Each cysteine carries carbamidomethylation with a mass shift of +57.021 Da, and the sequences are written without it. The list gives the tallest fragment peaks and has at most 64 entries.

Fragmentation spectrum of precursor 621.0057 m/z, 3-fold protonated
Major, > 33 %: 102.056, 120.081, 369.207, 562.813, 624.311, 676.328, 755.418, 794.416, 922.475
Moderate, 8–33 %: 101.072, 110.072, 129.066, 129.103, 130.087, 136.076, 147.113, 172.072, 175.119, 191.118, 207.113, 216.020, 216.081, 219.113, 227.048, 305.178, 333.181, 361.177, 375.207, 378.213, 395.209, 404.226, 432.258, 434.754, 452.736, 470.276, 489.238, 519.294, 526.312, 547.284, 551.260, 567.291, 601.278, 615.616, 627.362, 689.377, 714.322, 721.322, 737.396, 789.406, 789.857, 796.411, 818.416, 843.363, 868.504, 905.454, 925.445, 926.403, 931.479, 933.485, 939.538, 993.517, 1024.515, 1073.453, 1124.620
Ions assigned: y(1) +R 175.119; y(4) +TGA 404.226; y(5) +Y 567.291; y(6) +G 624.311; y(7) +L 737.396; y(7)²⁺ 369.207; y(8) +G 794.416; y(9) +Q 922.475; y(10) +A 993.517; b(5) 526.312; b(6) +T 627.362; b(7) +Q 755.418; b(7)²⁺ 378.213; b(8) +L 868.504; b(8)²⁺ 434.754; b(9) +A 939.538; b(9)²⁺ 470.276; b(11) +QG 1124.620; b(11)²⁺ 562.813; y(9)-NH3 905.454; y(9)-H2O²⁺ 452.736; b(6)-H2O²⁺ 305.178; internal GA 129.066; Q immonium 101.072; Y immonium 136.076
Best match: RGLQATQLAQGLGYTGAR
Match confidence: near certain
Mods: none | Calculated monoisotopic mass: 1859.9966 Da | Explained intensity: 49% | Bond coverage: 11 of 17 | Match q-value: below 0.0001 | Protein: Thiosulfate sulfurtransferase (rhodanese)-like domain containing 1 (Tstd1, E9PY03) | Species: Mus musculus | Residues the ladder does not order: R1-A5, T15-A17

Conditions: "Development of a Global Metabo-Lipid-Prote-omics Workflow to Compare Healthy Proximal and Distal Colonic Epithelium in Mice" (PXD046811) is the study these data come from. Derived from Mus musculus. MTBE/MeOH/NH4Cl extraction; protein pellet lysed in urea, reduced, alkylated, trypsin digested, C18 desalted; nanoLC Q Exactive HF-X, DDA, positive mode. Sample details: genotype: wild type; health: healthy. The protein sample was treated with trypsin for digestion. Fragmentation by HCD; spectra measured on Q Exactive HF-X.